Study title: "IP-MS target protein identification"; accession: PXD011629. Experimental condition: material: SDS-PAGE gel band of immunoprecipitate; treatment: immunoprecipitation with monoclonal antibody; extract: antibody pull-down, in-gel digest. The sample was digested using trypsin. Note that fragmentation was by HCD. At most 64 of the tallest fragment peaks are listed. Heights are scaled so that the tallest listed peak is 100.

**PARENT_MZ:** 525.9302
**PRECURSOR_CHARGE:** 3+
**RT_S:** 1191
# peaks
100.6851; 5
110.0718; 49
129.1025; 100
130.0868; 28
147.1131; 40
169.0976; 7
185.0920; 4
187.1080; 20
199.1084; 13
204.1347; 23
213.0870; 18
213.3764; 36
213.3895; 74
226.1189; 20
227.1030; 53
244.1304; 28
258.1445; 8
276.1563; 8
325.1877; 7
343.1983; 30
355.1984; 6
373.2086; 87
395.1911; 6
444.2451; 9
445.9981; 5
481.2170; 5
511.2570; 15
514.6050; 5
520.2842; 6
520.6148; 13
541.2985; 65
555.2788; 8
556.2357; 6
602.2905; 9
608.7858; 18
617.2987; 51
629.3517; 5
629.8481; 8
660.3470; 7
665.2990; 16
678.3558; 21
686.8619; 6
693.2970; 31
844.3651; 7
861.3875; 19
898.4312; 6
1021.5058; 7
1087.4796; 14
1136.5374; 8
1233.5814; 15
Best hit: KDVPDSQQHPAPEK - 99%
Mods: none; Monoisotopic mass: 1574.7689 Da; From protein: Bromodomain-containing protein 4 (BRD4, O60885); Taxon: Homo sapiens; Observed mass: 1574.769 Da; Residues whose order the peaks leave open: K1-D2, S6-Q8
Fragment annotation: 147.1131: y1; 276.1563: y2; 373.2086: y3; 187.1080: y3 2+; 444.2451: y4; 541.2985: y5; 678.3558: y6; 1021.5058: y9; 511.2570: y9 2+; 1136.5374: y10; 1233.5814: y11; 617.2987: y11 2+; 244.1304: b2; 343.1983: b3; 555.2788: b5; 898.4312: b8; 602.2905: b11 2+; 129.1025: y1-H2O; 130.0868: y1-NH3; 258.1445: y2-H2O; 355.1984: y3-H2O; 660.3470: y6-H2O; 608.7858: y11-NH3 2+; 226.1189: b2-H2O; 227.1030: b2-NH3; 325.1877: b3-H2O; 169.0976: internal PA; 185.0920: internal PD-CO; 213.0870: internal PD; 395.1911: internal PAPE; 481.2170: internal SQQH; 556.2357: internal PDSQQ; 693.2970: internal PDSQQH; 110.0718: H immonium